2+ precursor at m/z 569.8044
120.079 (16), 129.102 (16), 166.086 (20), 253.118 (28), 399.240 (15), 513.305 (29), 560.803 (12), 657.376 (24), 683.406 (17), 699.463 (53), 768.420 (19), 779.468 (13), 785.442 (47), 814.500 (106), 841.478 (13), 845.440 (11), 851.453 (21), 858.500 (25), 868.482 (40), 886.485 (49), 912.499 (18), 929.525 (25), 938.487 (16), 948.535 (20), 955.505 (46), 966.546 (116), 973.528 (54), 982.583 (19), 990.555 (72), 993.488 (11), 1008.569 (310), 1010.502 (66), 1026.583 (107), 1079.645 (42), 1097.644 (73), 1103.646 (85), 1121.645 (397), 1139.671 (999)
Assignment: KPRFQQTSF
Estimated confidence: strong, 90%
Elemental formula: C52H79N15O14; Theoretical neutral mass: 1137.5931 Da; Mass error: +1.0 ppm; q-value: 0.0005; Source protein: Sideroflexin-5 (SFXN5, Q8TD22); Protein positions: 29-37; Precursor neutral mass: 1137.594 Da; Stretches of unproven order: P2-Q5
Fragment matches:
y1 166.09
y2 253.12
y8 1010.50
b5 657.38
b6 785.44
b7 886.49
b8 973.53
y8-NH3 993.49
b6-NH3 768.42
b7-H2O 868.48
b8-H2O 955.51
precursor-H2O(2+) 560.80
imm(F) 120.08

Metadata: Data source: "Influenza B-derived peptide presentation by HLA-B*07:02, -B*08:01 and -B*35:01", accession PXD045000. Organism of origin: Homo sapiens. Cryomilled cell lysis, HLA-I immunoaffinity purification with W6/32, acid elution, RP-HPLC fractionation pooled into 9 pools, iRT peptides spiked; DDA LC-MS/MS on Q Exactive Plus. The sample: strain: C1R.B*07:02; material: B-lymphoblastoid cells; genotype: transfected with HLA-B*07:02; treatment: uninfected; extract: HLA class I peptides immunopurified with W6/32 antibody; fraction: pool 3. The workflow contained no protease digestion step.